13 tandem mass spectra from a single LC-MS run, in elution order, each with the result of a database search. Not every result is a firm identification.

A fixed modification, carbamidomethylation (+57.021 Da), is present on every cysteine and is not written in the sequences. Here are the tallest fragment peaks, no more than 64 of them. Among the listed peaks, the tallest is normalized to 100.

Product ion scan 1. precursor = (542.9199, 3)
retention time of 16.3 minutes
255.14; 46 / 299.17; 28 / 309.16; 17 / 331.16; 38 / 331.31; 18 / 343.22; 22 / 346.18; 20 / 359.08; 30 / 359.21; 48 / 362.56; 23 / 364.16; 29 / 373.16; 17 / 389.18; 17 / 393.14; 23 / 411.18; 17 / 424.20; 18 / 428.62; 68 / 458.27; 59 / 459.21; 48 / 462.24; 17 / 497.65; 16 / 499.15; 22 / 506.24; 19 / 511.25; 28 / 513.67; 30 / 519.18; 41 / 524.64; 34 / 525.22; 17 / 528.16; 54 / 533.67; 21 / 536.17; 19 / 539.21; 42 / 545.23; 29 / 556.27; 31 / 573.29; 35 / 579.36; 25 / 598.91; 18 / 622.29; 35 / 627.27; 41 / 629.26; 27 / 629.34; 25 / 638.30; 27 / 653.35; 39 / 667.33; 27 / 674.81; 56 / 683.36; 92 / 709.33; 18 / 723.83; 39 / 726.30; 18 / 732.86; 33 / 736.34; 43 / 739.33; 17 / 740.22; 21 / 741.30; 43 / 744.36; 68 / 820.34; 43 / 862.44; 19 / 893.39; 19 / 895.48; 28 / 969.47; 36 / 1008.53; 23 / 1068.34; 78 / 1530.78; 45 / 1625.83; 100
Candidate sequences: {"YDKSQNFDGNVSPR": "90%"}
Elemental formula: C69H103N21O25
Protein: Outer membrane receptor proteins, mostly Fe transport (SAMN05444388_10813, A0A1M5R4S5)
Order not shown by the fragments: Y1-Q5, G9-N10, S12-R14
Peak identities: {"744.36": "y7", "458.27": "y4", "359.21": "y3", "255.14": "y2-NH3", "736.34": "b6", "723.83": "y13-NH3++", "622.29": "b5", "629.34": "y6", "389.18": "b3-H2O"}

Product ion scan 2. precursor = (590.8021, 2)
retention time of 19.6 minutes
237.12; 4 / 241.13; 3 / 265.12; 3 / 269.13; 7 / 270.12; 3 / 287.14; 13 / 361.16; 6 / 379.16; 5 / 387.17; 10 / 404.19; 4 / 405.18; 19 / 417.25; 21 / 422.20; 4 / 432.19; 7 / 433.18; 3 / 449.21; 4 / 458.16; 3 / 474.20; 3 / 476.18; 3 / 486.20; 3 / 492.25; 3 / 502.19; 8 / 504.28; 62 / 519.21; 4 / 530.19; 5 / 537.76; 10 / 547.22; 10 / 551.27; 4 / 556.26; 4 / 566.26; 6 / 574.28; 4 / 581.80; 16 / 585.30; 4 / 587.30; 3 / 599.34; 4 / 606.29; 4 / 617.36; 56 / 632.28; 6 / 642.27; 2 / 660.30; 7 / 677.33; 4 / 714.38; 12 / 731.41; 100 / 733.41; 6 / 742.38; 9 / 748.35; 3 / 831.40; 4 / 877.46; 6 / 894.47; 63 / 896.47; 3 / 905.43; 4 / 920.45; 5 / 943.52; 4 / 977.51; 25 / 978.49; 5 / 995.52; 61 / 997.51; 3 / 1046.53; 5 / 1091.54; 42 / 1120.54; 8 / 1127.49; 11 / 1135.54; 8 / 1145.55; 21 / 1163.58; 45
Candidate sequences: {"ANTYNLSGNVK": "99%"}
Elemental formula: C50H81N15O18
Protein: Carbohydrate family 9 binding domain-like (SAMN05444388_101140, A0A1M5FWE4)
Order not shown by the fragments: A1-N2, G8-K11
Peak identities: {"731.41": "y7", "894.47": "y8", "504.28": "y5", "995.52": "y9", "617.36": "y6", "1091.54": "y10-H2O", "977.51": "y9-H2O", "417.25": "y4", "581.80": "precursor-H2O++", "287.14": "b3", "714.38": "y7-NH3", "547.22": "b5-NH3", "660.30": "b6-NH3", "269.13": "b3-H2O", "432.19": "b4-H2O", "978.49": "y9-NH3", "379.16": "internal-NTY", "237.12": "internal-TY-CO", "677.33": "b6", "492.25": "internal-TYNL", "265.12": "internal-TY"}

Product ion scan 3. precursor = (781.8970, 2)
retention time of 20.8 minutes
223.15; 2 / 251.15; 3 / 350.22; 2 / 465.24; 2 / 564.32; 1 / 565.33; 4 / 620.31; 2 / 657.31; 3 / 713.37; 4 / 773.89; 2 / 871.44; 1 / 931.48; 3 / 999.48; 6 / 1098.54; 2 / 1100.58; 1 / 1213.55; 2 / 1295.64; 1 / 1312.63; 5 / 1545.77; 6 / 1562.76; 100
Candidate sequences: {"HIVDVGANHGTWTR": "90%"}
Elemental formula: C68H103N23O20
Protein: Methyltransferase FkbM family (Fjoh_0324, A5FN58)
Order not shown by the fragments: G6-H9, G10-R14
Peak identities: {"999.48": "y9", "1312.63": "y12", "713.37": "y13++", "251.15": "b2", "620.31": "y5", "1213.55": "y11", "1098.54": "y10", "350.22": "b3", "465.24": "b4", "1295.64": "y12-NH3", "564.32": "b5"}

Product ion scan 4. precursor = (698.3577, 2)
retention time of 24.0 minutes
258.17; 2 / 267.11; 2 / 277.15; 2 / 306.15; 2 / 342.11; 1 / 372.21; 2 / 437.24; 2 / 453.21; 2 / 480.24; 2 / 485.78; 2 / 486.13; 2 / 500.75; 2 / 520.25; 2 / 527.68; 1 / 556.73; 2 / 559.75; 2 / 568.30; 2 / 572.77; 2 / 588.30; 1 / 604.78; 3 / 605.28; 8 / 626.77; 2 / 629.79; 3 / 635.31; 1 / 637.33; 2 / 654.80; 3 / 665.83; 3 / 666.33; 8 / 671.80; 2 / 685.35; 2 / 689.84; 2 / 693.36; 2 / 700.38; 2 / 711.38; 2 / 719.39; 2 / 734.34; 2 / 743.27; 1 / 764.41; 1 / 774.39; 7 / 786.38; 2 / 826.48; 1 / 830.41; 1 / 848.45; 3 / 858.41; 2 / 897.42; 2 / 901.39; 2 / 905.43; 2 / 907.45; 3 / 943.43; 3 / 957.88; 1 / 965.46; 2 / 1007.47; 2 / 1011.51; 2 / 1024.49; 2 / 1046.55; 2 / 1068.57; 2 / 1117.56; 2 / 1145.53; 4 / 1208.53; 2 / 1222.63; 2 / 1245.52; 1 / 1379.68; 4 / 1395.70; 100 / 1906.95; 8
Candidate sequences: {"KGSVSYHSIFDR": "90%"}
Elemental formula: C62H94N18O19
Order not shown by the fragments: K1-V4, S5-Y6, S8-I9, F10-R12
Peak identities: {"1395.70": "precursor", "774.39": "y6", "1007.47": "y8-NH3", "637.33": "y5", "689.84": "precursor-NH3++", "480.24": "b9++", "1024.49": "y8"}
Probable second peptide in the scan: GKGVNESNFLAQQSLKDEK [z=3] - y6 719.39, b8 786.38, y9 1046.55, b11 1117.56, y17 1906.95

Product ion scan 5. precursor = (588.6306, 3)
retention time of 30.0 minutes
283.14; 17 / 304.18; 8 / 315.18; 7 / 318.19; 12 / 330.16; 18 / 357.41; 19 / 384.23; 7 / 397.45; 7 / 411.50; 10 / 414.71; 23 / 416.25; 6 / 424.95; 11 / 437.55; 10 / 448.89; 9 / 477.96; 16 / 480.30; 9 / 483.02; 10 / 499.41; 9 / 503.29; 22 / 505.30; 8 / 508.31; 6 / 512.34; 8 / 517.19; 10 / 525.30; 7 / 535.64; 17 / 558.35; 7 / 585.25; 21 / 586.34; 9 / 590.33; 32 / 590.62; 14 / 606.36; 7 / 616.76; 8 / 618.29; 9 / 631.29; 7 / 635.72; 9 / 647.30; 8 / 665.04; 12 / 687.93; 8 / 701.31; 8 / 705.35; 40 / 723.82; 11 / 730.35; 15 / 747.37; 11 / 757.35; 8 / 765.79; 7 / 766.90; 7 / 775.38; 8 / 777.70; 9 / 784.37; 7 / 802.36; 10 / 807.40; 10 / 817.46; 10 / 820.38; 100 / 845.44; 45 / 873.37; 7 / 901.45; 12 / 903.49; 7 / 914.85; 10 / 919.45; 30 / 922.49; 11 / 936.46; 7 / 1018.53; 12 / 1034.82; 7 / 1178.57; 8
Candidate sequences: {"MKLNCVVVDDSSIQR": "99%"}
Elemental formula: C72H126N22O25S2
Protein: DNA-binding response regulator (BKM63_14850, A0A1J7BT61)
Order not shown by the fragments: M1-C5, S12-R15
Peak identities: {"820.38": "y7", "845.44": "b7", "705.35": "y6", "590.33": "y5", "919.45": "y8", "414.71": "b7-NH3++", "503.29": "y4", "901.45": "y8-H2O", "1018.53": "y9", "802.36": "y7-H2O", "647.30": "b5"}

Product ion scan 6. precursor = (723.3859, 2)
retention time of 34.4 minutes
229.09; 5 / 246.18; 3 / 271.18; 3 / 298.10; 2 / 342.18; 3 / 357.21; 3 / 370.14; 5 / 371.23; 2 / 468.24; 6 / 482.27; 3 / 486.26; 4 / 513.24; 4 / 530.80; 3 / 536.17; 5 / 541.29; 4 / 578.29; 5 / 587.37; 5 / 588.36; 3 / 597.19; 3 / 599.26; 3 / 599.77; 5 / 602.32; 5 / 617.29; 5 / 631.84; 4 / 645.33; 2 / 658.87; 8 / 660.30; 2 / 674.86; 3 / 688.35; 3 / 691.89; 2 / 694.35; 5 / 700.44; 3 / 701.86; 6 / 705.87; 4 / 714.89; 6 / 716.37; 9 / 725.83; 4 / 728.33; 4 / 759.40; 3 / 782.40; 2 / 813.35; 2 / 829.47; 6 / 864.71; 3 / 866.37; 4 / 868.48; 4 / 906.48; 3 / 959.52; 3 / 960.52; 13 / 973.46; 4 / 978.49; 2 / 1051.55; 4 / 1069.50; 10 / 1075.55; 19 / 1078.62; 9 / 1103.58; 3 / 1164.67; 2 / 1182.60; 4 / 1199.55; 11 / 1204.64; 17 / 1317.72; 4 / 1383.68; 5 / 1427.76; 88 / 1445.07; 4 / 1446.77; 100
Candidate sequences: {"ELKDMELNNLVK": "99%"}
Elemental formula: C62H108N16O21S
Order not shown by the fragments: L7-N8, N9-L10, V11-K12
Peak identities: {"1075.55": "y9", "960.52": "y8", "1069.50": "b9-H2O", "658.87": "y11++", "468.24": "b4-H2O", "829.47": "y7", "714.89": "precursor-NH3++", "602.32": "y10++", "617.29": "b5", "486.26": "b4", "1182.60": "b10-H2O", "973.46": "b8", "728.33": "b6-H2O", "357.21": "internal-LKD", "342.18": "internal-LNN", "246.18": "y2", "700.44": "y6", "371.23": "b3"}

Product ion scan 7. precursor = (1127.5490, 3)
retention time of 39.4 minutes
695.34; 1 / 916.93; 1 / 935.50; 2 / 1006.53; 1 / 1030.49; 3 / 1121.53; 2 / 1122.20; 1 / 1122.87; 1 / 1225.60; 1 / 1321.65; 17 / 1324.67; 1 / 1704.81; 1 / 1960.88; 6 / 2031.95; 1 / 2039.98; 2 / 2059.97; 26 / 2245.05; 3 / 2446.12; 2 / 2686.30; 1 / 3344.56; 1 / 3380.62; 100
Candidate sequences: {"TGALDHNLIAGYDYAQEQVPSGGSQLQATGYR": "60%"}
Peak identities: {"3380.62": "precursor", "2059.97": "b19", "1321.65": "y13", "1960.88": "b18", "1030.49": "b19++", "935.50": "b9", "2446.12": "y23", "1121.53": "precursor-H2O+++", "2039.98": "y19", "916.93": "b17++", "1006.53": "b10", "695.34": "y6", "2686.30": "b26"}

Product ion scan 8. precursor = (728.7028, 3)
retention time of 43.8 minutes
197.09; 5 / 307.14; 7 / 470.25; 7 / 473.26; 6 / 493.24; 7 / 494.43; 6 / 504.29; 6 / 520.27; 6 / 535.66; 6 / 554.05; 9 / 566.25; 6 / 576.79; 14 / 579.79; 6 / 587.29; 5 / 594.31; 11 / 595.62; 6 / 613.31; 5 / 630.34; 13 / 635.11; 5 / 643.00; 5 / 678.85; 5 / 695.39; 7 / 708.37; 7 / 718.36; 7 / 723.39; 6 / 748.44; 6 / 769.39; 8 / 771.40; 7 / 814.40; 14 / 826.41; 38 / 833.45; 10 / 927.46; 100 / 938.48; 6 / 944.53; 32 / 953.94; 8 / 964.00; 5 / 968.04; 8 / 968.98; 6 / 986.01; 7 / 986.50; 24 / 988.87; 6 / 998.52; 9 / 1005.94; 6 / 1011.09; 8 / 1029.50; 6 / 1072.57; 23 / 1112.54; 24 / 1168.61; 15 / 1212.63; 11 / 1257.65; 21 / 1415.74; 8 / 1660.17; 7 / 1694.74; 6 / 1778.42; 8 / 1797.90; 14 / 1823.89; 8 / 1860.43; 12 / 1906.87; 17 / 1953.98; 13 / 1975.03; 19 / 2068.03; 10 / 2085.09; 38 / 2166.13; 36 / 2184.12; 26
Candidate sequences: {"VNFDKLNLQNATGYLTMNK": "90%"}
Elemental formula: C96H154N26O30S
Protein: AsmA protein (SAMN05444388_101386, A0A1M5GF48)
Order not shown by the fragments: V1-N2, F3-L8, N10-A11, Y14-L15, T16-K19
Peak identities: {"927.46": "y8", "826.41": "y7", "944.53": "b8", "2184.12": "precursor", "1112.54": "y10", "1072.57": "b9", "1257.65": "b11", "1168.61": "b10-H2O", "814.40": "b7-NH3", "1953.98": "y17-NH3", "2068.03": "y18-NH3", "769.39": "y6", "1415.74": "b13", "986.01": "y17++", "493.24": "y4", "708.37": "b13++", "587.29": "b5-NH3"}

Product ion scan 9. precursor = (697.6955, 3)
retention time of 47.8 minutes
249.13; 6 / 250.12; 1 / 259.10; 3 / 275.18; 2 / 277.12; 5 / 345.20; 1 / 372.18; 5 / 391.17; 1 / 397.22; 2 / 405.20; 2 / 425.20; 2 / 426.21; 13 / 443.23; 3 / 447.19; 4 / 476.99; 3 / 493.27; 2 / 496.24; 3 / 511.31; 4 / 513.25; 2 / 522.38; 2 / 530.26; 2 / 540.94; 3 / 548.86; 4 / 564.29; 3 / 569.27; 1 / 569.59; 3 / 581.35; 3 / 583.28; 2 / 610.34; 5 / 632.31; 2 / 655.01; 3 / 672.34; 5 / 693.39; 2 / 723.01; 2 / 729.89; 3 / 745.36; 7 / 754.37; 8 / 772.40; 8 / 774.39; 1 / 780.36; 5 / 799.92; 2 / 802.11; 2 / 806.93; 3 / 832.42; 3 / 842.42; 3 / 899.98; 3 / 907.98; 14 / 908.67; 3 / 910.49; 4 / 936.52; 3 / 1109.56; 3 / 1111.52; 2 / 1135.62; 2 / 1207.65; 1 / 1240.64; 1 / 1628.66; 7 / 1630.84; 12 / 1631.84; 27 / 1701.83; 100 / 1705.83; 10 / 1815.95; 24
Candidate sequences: {"EFIASSLHLEIPSVYEEK": "99%"}
Elemental formula: C96H147N21O31
Order not shown by the fragments: E1-F2, I3-A4, S6-L7, L9-E10, S13-Y15, E17-K18
Peak identities: {"1815.95": "b16", "907.98": "y16++", "426.21": "y7++", "1630.84": "y14", "754.37": "y6", "772.40": "y13++", "672.34": "y11++", "277.12": "b2", "1109.56": "b10-H2O", "443.23": "b8++", "842.42": "y15-H2O++", "564.29": "b10++", "806.93": "y14-H2O++", "405.20": "y3", "530.26": "b5-H2O", "493.27": "internal-LHLE", "1240.64": "b11"}

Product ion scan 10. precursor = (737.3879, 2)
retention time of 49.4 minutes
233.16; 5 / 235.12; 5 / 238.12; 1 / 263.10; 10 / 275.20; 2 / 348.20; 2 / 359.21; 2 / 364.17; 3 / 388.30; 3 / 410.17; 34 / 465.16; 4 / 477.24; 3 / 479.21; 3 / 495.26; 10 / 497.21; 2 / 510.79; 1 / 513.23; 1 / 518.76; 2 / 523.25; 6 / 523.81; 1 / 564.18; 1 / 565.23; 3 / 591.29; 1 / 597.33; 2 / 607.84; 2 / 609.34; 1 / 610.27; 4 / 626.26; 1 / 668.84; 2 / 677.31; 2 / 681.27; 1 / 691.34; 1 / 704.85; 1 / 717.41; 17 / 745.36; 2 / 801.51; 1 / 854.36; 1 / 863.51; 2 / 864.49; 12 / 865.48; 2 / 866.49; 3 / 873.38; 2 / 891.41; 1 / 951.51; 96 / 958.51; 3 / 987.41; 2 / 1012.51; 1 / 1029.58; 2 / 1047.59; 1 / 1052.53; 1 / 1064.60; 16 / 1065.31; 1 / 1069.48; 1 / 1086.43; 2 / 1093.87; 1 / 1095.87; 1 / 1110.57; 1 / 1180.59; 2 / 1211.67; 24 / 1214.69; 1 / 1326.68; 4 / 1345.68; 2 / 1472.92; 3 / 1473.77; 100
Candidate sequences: {"FDFISFDDVLKK": "99%"}
Elemental formula: C71H104N14O20
Protein: Uridylate kinase (pyrH, A0A1M5TEC9)
Order not shown by the fragments: none
Peak identities: {"1473.77": "precursor", "951.51": "y8", "410.17": "b3", "1211.67": "y10", "717.41": "y6", "1064.60": "y9", "864.49": "y7", "263.10": "b2", "523.25": "b4", "1326.68": "y11", "465.16": "internal-SFDD", "388.30": "y3", "597.33": "y10-H2O++", "359.21": "y6++", "987.41": "b8", "275.20": "y2", "854.36": "b7-H2O", "1047.59": "y9-NH3", "523.81": "y9-H2O++"}

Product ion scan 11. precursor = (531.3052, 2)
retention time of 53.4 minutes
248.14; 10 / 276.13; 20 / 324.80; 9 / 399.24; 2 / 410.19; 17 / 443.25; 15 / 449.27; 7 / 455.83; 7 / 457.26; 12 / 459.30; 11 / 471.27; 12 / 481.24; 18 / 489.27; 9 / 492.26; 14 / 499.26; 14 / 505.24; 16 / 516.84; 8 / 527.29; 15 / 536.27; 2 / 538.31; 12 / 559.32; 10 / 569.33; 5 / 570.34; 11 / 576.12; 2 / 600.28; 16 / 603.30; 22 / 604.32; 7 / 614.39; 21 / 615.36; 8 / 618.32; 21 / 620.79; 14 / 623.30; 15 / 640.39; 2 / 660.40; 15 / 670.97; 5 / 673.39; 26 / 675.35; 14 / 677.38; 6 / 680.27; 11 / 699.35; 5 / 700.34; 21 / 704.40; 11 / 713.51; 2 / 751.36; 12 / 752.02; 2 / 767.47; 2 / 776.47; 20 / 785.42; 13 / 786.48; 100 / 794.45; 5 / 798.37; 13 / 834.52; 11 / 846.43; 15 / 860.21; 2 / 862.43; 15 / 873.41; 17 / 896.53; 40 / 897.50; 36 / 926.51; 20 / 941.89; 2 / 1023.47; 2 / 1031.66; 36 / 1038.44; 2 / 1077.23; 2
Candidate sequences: {"FQLDVQIAK": "90%"}
Elemental formula: C49H80N12O14
Protein: Ferritin (SAMN05444388_109126, A0A1M5S586)
Order not shown by the fragments: F1-Q2, D4-V5, Q6-K9
Peak identities: {"786.48": "y7", "896.53": "y8-H2O", "897.50": "y8-NH3", "673.39": "y6", "603.30": "b5", "276.13": "b2", "459.30": "y4", "248.14": "a2"}

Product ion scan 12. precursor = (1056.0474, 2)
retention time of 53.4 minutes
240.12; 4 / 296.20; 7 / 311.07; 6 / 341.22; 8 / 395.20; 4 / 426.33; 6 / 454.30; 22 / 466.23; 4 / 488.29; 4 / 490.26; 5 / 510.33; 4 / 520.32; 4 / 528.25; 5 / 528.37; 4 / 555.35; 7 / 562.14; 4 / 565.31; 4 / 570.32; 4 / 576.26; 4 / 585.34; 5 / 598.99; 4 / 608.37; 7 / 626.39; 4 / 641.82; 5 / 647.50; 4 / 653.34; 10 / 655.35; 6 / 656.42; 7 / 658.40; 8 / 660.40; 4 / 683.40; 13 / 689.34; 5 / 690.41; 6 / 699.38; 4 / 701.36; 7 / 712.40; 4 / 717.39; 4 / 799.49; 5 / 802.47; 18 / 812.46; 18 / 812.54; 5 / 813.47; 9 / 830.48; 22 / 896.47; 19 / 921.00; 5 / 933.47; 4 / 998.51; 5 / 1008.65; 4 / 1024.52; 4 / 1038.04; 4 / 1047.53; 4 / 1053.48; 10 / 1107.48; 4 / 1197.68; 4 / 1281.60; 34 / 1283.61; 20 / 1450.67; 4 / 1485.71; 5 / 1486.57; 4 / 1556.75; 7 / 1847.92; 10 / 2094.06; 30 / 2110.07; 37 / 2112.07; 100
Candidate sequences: {"INILTAGFPCQPFSVAGYR": "99%"}
Elemental formula: C97H147N25O26S
Protein: Cytosine-specific methyltransferase (Fjoh_0652, A5FM76)
Order not shown by the fragments: I1-I3, P9-C10, P12-S14, V15-A16, G17-R19
Peak identities: {"1281.60": "y11", "454.30": "b4", "830.48": "b8", "896.47": "y8", "812.46": "b8-H2O", "683.40": "b7", "341.22": "b3", "1556.75": "y14", "555.35": "b5", "608.37": "b6-H2O", "1485.71": "y13", "1024.52": "y9", "626.39": "b6", "933.47": "y17-H2O++", "565.31": "y5", "1047.53": "precursor-NH3++", "395.20": "y3"}

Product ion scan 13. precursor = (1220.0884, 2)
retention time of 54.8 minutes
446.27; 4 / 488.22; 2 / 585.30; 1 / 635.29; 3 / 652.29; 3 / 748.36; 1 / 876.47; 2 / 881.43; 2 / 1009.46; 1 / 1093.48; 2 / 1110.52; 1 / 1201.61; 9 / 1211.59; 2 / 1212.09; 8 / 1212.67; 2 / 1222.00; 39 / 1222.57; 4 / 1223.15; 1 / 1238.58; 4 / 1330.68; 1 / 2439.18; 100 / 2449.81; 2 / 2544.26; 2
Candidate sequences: {"QVNYFLDETGAPGGNPFWSALR": "60%"}
Peak identities: {"2439.18": "precursor", "1201.61": "y11", "1238.58": "b11", "446.27": "y4", "635.29": "b5-NH3", "488.22": "b4-NH3", "876.47": "y7", "1093.48": "b9-NH3", "1211.59": "precursor-NH3++", "1110.52": "b9", "1009.46": "b8", "748.36": "b6-NH3"}

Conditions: The analysed material came from Flavobacterium johnsoniae. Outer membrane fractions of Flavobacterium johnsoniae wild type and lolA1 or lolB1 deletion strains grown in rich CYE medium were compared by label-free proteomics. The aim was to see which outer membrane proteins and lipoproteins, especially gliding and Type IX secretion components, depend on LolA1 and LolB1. Digest: trypsin. MS/MS acquired on timsTOF Pro.